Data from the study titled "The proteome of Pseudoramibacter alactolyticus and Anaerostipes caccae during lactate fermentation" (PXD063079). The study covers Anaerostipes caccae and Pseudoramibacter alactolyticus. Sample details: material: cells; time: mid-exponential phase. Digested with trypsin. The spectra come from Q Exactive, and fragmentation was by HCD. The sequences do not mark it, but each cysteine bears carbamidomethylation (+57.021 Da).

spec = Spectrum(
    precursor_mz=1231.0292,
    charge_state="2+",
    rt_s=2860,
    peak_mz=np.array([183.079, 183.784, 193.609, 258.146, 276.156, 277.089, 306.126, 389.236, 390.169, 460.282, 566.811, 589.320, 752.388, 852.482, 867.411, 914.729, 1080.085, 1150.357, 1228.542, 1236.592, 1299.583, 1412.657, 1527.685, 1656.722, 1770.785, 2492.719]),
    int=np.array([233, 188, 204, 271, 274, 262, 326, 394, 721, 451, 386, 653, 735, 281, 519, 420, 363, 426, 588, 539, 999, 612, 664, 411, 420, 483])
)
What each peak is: 276.156 y2, 389.236 y3, 460.282 y4, 589.320 y5, 752.388 y6, 867.411 y7, 1228.542 y10, 1299.583 y11, 1412.657 y12, 1527.685 y13, 1656.722 y14, 1770.785 y15, 390.169 b3, 258.146 y2-H2O
Peptide candidates:
1) IEM(ox)WDNEDLADM(ox)VDYEALEK 99%
PTMs: oxidation on M3 and oxidation on M12; Calculated mass: 2460.0349 Da; Precursor error: +3.6 ppm; Share of listed intensity explained: 65%; Bond coverage: 13 of 19; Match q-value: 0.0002; Precursor neutral mass: 2460.044 Da